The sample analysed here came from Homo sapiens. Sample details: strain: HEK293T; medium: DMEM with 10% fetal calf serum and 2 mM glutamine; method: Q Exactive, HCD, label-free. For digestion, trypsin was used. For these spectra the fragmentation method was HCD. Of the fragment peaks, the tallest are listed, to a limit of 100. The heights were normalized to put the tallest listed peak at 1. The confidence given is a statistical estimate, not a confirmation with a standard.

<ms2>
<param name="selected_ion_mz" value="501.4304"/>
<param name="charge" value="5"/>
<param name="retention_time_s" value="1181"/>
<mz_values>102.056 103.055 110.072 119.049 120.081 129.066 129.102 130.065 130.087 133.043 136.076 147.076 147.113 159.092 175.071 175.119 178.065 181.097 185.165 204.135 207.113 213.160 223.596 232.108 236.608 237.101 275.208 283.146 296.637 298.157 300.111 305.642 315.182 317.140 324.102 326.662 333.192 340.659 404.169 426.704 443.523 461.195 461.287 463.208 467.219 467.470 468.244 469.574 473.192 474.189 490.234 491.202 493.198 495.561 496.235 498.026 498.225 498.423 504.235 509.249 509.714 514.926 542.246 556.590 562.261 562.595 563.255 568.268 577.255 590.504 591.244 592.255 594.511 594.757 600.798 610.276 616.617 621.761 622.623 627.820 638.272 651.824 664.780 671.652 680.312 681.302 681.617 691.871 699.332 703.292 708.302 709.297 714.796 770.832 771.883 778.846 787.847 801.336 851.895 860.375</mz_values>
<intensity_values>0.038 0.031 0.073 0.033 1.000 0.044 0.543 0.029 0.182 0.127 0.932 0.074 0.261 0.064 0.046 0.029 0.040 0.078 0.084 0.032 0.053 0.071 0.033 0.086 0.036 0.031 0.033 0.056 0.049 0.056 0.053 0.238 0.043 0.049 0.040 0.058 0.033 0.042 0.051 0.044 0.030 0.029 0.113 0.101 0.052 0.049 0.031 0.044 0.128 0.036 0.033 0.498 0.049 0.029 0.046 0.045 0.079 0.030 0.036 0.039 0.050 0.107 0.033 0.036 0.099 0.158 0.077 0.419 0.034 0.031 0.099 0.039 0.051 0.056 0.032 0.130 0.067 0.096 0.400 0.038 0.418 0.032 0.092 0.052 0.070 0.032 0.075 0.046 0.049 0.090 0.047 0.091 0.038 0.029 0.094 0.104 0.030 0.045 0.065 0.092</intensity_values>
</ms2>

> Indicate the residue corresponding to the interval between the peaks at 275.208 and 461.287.
A gap of 186.079 fits tryptophan (W), residue mass 186.079.

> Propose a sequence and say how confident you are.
{"C[Carbamidomethyl]RSSFYC[Carbamidomethyl]C[Carbamidomethyl]KEHQRQDWKK": 0.99}

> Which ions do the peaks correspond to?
{"102.056": "imm E", "110.072": "imm H", "120.081": "imm F", "129.102": "y1-H2O", "130.087": "y1-NH3", "133.043": "a1", "136.076": "imm Y", "147.076": "internal-SS-CO", "147.113": "y1", "159.092": "imm W", "175.071": "internal-SS", "237.101": "b4-H2O(2+)", "275.208": "y2", "300.111": "b2-NH3", "315.182": "internal-WK", "317.140": "b2", "324.102": "internal-YC[Carbamidomethyl]", "404.169": "b3", "461.287": "y3", "463.208": "a4", "473.192": "b4-H2O", "491.202": "b4", "498.026": "precursor-NH3(5+)", "498.225": "precursor-NH3(5+) M+1", "498.423": "precursor-NH3(5+) M+2", "514.926": "y11(3+)", "568.268": "y12(3+)", "610.276": "a5", "622.623": "y13(3+)", "627.820": "y9(2+)", "638.272": "b5", "671.652": "y14(3+)", "681.617": "b15(3+)", "691.871": "y10(2+)", "771.883": "y11(2+)", "801.336": "b6", "851.895": "y12(2+)"}